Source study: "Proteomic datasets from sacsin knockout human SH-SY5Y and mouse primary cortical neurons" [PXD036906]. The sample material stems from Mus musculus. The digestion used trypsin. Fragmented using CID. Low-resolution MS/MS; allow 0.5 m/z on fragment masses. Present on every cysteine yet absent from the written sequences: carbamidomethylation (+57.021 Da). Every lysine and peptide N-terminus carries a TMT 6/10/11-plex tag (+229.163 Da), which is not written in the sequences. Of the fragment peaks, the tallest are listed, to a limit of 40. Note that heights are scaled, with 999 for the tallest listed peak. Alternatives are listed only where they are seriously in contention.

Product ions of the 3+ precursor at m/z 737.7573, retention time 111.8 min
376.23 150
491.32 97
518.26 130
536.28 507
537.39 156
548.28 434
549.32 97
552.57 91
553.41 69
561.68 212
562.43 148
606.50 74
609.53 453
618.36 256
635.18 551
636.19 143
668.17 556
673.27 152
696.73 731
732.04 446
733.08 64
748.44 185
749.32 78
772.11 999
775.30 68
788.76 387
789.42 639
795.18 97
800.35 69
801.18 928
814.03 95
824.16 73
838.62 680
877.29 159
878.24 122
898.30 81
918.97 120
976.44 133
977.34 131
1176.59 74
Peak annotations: 376.23 -> y1+ +K; 536.28 -> y2+ +C; 635.18 -> y3+ +V; 748.44 -> y4+ +L; 976.44 -> y6+ +VE; 1176.59 -> y8+ +SI; 898.30 -> b6+; 561.68 -> b8++ +HS; 668.17 -> b10++ +IV; 789.42 -> b12++ +EL; 838.62 -> b13++ +V; 918.97 -> b14++ +C; 609.53 -> b9-H2O++; 518.26 -> b7++ or y2-H2O+; 618.36 -> b9++ or y3-NH3+; 877.29 -> y5+ or y13++; 537.39 -> y2+ isotope; 636.19 -> y3+ isotope; 749.32 -> y4+ isotope
Peptide candidates:
- DIQAQIHSIVELVCK, 99%
PTMs: only the fixed ones; Mass error: +0.1 ppm; Explained intensity: 49%; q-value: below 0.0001; Protein match: F-box only protein 21 (Fbxo21, Q8VDH1); Species: Mus musculus; Measured neutral mass: 2210.250 Da